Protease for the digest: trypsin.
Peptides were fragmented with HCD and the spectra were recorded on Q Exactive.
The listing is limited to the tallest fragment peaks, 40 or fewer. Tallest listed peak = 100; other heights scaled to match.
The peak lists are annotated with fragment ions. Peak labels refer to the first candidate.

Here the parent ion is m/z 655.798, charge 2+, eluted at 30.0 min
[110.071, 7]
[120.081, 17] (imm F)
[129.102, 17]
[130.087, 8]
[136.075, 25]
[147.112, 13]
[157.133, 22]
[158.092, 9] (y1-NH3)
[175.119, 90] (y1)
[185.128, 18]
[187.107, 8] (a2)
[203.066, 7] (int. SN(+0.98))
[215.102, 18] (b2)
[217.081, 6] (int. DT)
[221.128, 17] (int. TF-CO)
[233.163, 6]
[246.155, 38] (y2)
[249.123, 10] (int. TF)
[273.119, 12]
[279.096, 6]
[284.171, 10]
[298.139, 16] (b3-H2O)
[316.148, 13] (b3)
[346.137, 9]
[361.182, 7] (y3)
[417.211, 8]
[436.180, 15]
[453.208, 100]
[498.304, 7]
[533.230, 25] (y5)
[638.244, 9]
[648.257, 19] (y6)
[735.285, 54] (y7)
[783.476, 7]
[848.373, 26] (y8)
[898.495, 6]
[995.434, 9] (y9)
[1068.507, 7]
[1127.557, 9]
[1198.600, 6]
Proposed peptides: {"VDTFLSN(+0.98)GDDAR": "confident"}
PTMs: deamidation on N7
Molecular formula: C54H83N15O23
Share of listed intensity explained: 54%
Precursor neutral mass: 1309.581 Da
Residues whose order the peaks leave open: V1-D2, G8-D9